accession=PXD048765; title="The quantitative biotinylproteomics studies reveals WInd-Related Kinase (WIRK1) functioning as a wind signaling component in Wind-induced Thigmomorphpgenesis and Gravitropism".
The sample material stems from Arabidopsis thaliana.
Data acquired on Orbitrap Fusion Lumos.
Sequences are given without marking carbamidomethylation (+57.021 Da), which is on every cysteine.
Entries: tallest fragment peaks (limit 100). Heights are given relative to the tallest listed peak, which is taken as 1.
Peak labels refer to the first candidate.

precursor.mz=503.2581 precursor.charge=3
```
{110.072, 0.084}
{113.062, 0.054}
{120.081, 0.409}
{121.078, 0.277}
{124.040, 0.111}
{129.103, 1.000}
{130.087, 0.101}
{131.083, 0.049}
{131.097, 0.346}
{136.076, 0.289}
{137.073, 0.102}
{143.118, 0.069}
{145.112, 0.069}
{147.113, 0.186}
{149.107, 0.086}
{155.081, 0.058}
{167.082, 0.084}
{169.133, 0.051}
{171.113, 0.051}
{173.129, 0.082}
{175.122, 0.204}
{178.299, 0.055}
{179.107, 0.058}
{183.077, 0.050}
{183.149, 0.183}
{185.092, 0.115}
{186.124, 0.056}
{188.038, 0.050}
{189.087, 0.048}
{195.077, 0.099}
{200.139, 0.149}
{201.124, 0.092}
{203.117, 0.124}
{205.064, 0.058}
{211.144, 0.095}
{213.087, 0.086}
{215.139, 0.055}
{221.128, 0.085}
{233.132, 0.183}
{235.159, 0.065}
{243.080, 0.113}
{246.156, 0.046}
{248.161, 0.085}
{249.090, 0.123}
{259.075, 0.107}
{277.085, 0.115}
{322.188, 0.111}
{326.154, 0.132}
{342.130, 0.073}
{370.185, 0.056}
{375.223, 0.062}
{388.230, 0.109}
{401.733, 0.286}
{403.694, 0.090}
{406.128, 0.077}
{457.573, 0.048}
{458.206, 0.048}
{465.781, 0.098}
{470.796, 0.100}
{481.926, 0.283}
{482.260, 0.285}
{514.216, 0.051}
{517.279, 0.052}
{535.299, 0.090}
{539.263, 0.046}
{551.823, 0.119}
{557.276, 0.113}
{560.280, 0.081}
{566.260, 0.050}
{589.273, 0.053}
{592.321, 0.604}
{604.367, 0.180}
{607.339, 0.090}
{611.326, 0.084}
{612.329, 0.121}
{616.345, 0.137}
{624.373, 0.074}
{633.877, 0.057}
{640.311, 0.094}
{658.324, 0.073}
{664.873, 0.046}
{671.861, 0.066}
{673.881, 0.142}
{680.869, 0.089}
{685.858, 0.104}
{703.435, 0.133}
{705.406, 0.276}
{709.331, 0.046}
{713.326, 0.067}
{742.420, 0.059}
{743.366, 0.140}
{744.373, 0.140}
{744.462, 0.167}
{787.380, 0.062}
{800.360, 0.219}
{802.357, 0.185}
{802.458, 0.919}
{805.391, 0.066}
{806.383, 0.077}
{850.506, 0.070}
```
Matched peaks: 120.081: Imm-F, 175.122: y1, 213.087: b2-CH4SO, 249.090: a2, 259.075: b2-H2O, 277.085: b2, 342.130: b3-CH4SO, 388.230: y3, 401.733: y7^2, 406.128: b3, 465.781: y8^2, 481.926: p-CH4SO^3, 482.260: p-CH4SO^3 M+1, 514.216: b5-CH4SO, 535.299: y4, 551.823: y10^2, 592.321: y5, 607.339: y11-H2O^2, 616.345: y11^2, 658.324: b12-H2O^2, 671.861: y12-H2O^2, 680.869: y12^2, 705.406: y6, 802.458: y7
Proposed sequence: M(ox)EETAKPLGFNVR, secure, 99%
Molecular formula: C65H106N18O21S; Precursor mass error: +1.6 ppm; Cleavages seen: 10 of 12; Taxon: Arabidopsis thaliana; Precursor neutral mass: 1506.752 Da